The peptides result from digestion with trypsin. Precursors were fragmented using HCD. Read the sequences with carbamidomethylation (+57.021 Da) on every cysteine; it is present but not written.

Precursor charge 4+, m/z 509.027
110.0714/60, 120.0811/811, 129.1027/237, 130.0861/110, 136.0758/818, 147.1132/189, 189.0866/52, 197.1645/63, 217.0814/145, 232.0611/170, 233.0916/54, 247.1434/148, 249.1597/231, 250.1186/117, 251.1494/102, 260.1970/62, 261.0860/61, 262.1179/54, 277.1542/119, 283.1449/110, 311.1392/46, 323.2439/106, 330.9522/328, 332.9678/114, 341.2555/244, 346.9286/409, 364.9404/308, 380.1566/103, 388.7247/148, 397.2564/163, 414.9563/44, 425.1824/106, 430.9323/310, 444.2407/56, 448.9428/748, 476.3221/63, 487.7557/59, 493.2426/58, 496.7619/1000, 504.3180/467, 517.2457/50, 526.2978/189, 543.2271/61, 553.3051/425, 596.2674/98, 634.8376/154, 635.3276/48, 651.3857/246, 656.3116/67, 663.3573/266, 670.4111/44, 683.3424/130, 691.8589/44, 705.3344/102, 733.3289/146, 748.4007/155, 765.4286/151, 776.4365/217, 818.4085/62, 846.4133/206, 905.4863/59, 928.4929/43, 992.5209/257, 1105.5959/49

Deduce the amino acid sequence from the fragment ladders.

Given a precursor m/z of 509.027 and a charge of 4+, the neutral mass equals 2032.079 Da.

y series, C-terminal residue first, counted from water plus a proton (19.018):
y1 147.1132: +128.0954 = K
y2 260.1970: +113.0838 = L/I
y3 397.2564: +137.0594 = H
y4 526.2978: +129.0414 = E
y5 663.3573: +137.0595 = H
y6 776.4365: +113.0792 = L/I
y7 905.4863: +129.0498 = E
y8 992.5209: +87.0346 = S
y9 1105.5959: +113.0750 = L/I
Mass difference, last y ion to MH+: 927.49 = a gap, not read here

With a proton (1.007) as the starting point, the b ladder from the N-terminus reads:
b(n) 341.2555: +340.2482 = a gap, not read here
b(n) 504.3180: +163.0625 = Y
b(n) 651.3857: +147.0677 = F
b(n) 765.4286: +114.0429 = N
b(n) 928.4929: +163.0643 = Y

These steps get as far as [gap 340.2482]YFNYLSELHEHLK, leaving the gaps open. L = Leu or Ile.

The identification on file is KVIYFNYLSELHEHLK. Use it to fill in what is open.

KVI weighs 340.247, for the gap of 340.2482.
The whole peptide comes to 2032.078 Da, against 2032.079 measured.

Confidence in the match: very high
Labelled peaks:
  496.7619 y8^2
  136.0758 immonium Y
  120.0811 immonium F
  504.3180 b4
  553.3051 y9^2
  663.3573 y5
  992.5209 y8
  651.3857 b5
  341.2555 b3
  129.1027 y1-H2O
  249.1597 int IY-CO
  776.4365 y6
  147.1132 y1
  526.2978 y4
  397.2564 y3
  748.4007 b6-NH3
  634.8376 y10^2
  765.4286 b6
  388.7247 y6^2
  217.0814 int SE
  683.3424 y11-NH3^2
  277.1542 int IY
  283.1449 int YF-CO
  130.0861 y1-NH3
  323.2439 b3-H2O
  425.1824 int YFN
  251.1494 int LH
  476.3221 a4
  260.1970 y2
  110.0714 immonium H
  487.7557 y8-H2O^2
  905.4863 y7
  444.2407 y7-H2O^2
  262.1179 int FN
  189.0866 int SE-CO
  1105.5959 y9
  311.1392 int YF
  691.8589 y11^2
  928.4929 b7